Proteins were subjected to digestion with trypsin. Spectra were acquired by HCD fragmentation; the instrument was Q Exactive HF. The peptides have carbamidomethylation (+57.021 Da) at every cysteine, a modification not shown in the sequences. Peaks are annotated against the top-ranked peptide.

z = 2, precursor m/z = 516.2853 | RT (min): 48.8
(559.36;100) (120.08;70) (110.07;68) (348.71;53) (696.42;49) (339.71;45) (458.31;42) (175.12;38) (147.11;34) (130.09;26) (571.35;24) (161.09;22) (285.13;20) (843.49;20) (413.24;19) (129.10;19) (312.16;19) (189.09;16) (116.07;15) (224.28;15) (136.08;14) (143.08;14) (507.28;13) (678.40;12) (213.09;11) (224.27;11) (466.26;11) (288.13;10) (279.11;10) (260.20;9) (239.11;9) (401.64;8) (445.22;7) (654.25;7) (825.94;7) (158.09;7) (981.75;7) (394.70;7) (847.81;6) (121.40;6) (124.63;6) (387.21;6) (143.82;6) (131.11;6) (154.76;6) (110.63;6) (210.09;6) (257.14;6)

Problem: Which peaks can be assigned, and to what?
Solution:
- y(1) +R, 175.12
- y(4) +GLL, 458.31
- y(5) +T, 559.36
- y(6) +H, 696.42
- y(6)²⁺, 348.71
- y(7) +F, 843.49
- b(2) +TS, 189.09
- y(1)-NH3, 158.09
- y(6)-H2O, 678.40
- y(6)-H2O²⁺, 339.71
- y(7)-H2O²⁺, 413.24
- a(2), 161.09
- precursor-H2O²⁺, 507.28
- int. HT, 239.11
- int. FH-CO, 257.14
- int. FH, 285.13
- imm H, 110.07
- imm F, 120.08

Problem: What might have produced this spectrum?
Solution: TSFHTGLLR
Probability: 0.99

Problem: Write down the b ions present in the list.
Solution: b2.

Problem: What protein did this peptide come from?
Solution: NADPH:quinone oxidoreductase (NQR, Q9LK88, Arabidopsis thaliana), residues 23 to 31; it is shared, with other genes numbering 2.